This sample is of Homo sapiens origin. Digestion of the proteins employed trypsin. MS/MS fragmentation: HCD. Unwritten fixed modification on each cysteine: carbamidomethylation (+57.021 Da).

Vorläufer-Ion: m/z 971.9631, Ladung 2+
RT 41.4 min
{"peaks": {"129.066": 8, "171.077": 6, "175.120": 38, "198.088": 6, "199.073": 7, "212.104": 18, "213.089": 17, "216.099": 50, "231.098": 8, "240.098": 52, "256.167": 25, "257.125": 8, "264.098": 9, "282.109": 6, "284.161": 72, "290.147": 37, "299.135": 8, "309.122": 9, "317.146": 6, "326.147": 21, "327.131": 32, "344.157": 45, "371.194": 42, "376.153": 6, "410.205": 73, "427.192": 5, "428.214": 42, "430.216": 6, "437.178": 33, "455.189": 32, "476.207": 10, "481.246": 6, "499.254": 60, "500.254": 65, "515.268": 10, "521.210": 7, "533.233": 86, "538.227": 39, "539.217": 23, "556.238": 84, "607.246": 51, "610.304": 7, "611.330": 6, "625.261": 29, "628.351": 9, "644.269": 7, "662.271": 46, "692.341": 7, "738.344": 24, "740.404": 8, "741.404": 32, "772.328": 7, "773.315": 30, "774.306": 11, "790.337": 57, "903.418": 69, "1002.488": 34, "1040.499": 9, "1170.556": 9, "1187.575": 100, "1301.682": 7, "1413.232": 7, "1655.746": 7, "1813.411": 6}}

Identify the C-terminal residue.
Arginine (R)

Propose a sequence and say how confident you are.
(pyro)-QQSQTSIGQVIQEGGEDR
Confidence: confident
Close rivals: none

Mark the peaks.
  1187.575 y11
  533.233 y5
  556.238 b5
  903.418 y8
  790.337 y7
  240.098 b2
  216.099 QS internal
  662.271 y6
  344.157 QSQ internal
  428.214 IQEG internal
  371.194 IQE internal
  538.227 b5-H2O
  175.120 y1
  290.147 y2
  1002.488 y9
  437.178 b4-H2O
  455.189 b4
  327.131 b3
  773.315 y7-NH3
  625.261 b6-H2O
  738.344 b7-H2O
  539.217 b5-NH3
  326.147 QSQ-H2O internal
  212.104 a2
  476.207 y4
  309.122 b3-H2O
  1170.556 y11-NH3
  1040.499 b10
  299.135 a3
  772.328 y7-H2O
  644.269 y6-H2O
  198.088 QS-H2O internal
  317.146 SQT internal
  427.192 a4

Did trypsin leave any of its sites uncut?
The peptide contains none.

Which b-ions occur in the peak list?
b2, b3, b4, b5 and b10.

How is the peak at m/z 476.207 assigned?
For m/z 476.207, the assignment is y4: the last 4 residues (GEDR), charge 1+.